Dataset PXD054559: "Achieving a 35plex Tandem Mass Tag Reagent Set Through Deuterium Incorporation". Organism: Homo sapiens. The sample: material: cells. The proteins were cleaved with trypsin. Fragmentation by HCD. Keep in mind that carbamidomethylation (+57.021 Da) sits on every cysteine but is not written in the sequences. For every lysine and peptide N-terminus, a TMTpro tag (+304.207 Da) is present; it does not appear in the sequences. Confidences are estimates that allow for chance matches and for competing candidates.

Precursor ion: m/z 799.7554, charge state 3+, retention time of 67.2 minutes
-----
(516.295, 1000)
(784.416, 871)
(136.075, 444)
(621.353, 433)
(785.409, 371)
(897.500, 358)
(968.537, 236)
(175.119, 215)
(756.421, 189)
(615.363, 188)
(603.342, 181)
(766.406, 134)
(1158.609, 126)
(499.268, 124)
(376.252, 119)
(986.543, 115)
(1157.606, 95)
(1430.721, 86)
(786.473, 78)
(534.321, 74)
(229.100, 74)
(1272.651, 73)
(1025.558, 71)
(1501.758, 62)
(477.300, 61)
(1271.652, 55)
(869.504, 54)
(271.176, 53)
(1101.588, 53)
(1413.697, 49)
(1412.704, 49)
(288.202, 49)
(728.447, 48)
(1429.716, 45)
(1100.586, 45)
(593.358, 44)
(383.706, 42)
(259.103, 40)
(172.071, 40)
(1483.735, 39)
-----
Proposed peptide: ATGSYIAGTNGNSNGLVPMLR
Match probability: 99%
Molecular formula: C96[13C]7H170N28[15N]2O33S
Error: +0.0 ppm
Explained intensity: 90%
Neutral mass: 2396.244 Da
Order taken from the database: S13-G15, P18-M19
Fragment annotation: 136.08 = imm Y | 172.07 = internal-NG | 175.12 = y(1) | 229.10 = internal-PM | 259.10 = internal-GNS | 271.18 = y(2)-NH3 | 288.20 = y(2) | 376.25 = b(1) | 477.30 = b(2) | 499.27 = y(4)-NH3 | 516.30 = y(4) | 534.32 = b(3) | 593.36 = a(4) | 603.34 = b(4)-H2O | 615.36 = y(5) | 621.35 = b(4) | 728.45 = y(6) | 756.42 = a(5) | 766.41 = b(5)-H2O | 784.42 = b(5) | 869.50 = a(6) | 897.50 = b(6) | 968.54 = b(7) | 986.54 = y(9) | 1025.56 = b(8) | 1100.59 = y(10) | 1101.59 = y(10) iso1 | 1157.61 = y(11) | 1158.61 = y(11) iso1 | 1271.65 = y(12) | 1272.65 = y(12) iso1 | 1412.70 = y(14)-NH3 | 1413.70 = y(14)-NH3 iso1 | 1429.72 = y(14) | 1483.74 = y(15)-NH3